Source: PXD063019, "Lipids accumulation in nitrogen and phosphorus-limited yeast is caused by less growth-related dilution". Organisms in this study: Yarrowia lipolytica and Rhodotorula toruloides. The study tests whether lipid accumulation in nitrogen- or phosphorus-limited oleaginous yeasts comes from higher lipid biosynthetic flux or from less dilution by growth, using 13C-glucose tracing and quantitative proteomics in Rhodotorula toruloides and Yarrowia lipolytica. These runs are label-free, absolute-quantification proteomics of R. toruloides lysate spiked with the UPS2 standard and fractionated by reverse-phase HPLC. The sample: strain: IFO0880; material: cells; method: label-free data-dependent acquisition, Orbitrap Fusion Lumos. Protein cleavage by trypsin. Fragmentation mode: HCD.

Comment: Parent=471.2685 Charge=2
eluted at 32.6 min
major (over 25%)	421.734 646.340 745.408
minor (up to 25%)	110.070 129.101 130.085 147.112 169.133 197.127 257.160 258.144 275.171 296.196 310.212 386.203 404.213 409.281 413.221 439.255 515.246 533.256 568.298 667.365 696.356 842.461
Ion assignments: 147.112: y1, 275.171: y2, 404.213: y3, 533.256: y4, 646.340: y5, 745.408: y6, 842.461: y7, 421.734: y7++, 197.127: b2, 296.196: b3, 409.281: b4, 667.365: b6, 129.101: y1-H2O, 130.085: y1-NH3, 257.160: y2-H2O, 258.144: y2-NH3, 386.203: y3-H2O, 515.246: y4-H2O, 413.221: y7-NH3++, 169.133: a2, 310.212: internal-PVL, 439.255: internal-PVLE, 568.298: internal-PVLEE, 696.356: internal-PVLEEQ
Top candidate: VPVLEEQK
Confidence: 0.99
Modifications: none; Monoisotopic mass: 940.5229 Da; Precursor error: -0.5 ppm; Matched intensity: 100%; Order taken from the database: none